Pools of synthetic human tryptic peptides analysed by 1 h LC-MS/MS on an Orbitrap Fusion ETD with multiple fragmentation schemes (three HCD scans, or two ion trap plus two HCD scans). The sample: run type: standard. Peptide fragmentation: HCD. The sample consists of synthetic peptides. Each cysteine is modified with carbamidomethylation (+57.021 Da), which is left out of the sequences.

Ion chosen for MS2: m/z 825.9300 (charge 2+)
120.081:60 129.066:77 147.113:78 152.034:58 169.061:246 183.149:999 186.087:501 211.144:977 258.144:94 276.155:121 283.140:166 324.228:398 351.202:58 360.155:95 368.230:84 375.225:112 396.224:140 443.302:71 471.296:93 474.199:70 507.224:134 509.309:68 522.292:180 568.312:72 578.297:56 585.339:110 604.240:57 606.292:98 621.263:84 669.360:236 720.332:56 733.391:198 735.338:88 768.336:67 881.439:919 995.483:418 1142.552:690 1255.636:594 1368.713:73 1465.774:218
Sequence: GQPIIFNPDFFVEK
Assignment confidence: 0.99
Mass error: +0.1 ppm
Precursor neutral mass: 1649.845 Da
Residues whose order the peaks leave open: G1-Q2, P8-D9
Fragment matches:
* 120.081 = F immonium
* 147.113 = y1+
* 169.061 = b2-NH3+
* 183.149 = int. PI-CO
* 186.087 = b2+
* 211.144 = int. PI
* 258.144 = y2-H2O+
* 276.155 = y2+
* 283.140 = b3+
* 324.228 = int. PII
* 360.155 = int. PDF
* 368.230 = a4+
* 375.225 = y3+
* 396.224 = b4+
* 471.296 = int. PIIF
* 474.199 = int. FNPD
* 507.224 = int. PDFF
* 509.309 = b5+
* 522.292 = y4+
* 585.339 = int. PIIFN
* 606.292 = int. PDFFV
* 669.360 = y5+
* 733.391 = y12++
* 735.338 = int. PDFFVE
* 881.439 = y7+
* 995.483 = y8+
* 1142.552 = y9+
* 1255.636 = y10+
* 1368.713 = y11+
* 1465.774 = y12+